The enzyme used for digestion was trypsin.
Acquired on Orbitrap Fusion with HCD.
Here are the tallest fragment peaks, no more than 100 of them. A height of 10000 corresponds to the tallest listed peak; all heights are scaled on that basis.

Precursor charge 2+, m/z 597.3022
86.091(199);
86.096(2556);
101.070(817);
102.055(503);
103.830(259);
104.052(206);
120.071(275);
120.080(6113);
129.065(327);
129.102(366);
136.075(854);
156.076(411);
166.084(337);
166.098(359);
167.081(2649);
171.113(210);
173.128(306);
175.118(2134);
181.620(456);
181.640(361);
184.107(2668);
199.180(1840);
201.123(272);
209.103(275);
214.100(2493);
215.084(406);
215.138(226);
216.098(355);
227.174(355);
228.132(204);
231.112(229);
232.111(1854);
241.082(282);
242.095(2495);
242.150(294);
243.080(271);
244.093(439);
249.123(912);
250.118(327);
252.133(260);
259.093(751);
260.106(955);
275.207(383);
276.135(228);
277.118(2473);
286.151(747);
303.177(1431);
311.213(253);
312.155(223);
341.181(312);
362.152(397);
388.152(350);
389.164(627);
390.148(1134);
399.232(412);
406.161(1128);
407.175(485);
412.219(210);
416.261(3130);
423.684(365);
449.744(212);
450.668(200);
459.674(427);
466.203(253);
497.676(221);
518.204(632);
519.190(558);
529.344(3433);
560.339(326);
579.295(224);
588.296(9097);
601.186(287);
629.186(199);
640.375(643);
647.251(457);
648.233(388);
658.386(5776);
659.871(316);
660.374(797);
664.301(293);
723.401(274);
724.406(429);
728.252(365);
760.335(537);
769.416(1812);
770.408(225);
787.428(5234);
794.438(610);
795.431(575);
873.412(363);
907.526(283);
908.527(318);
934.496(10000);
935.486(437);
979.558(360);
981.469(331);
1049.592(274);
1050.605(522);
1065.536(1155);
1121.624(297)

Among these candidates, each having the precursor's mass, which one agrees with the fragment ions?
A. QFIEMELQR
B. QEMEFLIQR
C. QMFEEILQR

C.

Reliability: high
Peaks accounted for:
- 86.096: immonium L/I
- 101.070: a1
- 102.055: immonium E
- 104.052: immonium M
- 120.080: immonium F
- 175.118: y1
- 199.180: internal IL-CO
- 227.174: internal IL
- 232.111: a2
- 241.082: internal EE-H2O
- 242.095: b2-H2O
- 242.150: internal LQ
- 243.080: b2-NH3
- 249.123: internal FE-CO
- 259.093: internal EE
- 260.106: b2
- 277.118: internal FE
- 286.151: y2-NH3
- 303.177: y2
- 388.152: internal FEE-H2O
- 389.164: b3-H2O
- 390.148: b3-NH3
- 399.232: y3-NH3
- 406.161: internal FEE
- 407.175: b3
- 416.261: y3
- 518.204: b4-H2O
- 519.190: b4-NH3
- 529.344: y4
- 588.296: precursor-H2O++
- 640.375: y5-H2O
- 647.251: b5-H2O
- 648.233: b5-NH3
- 658.386: y5
- 760.335: b6-H2O
- 769.416: y6-H2O
- 770.408: y6-NH3
- 787.428: y6
- 873.412: b7-H2O
- 934.496: y7
- 1065.536: y8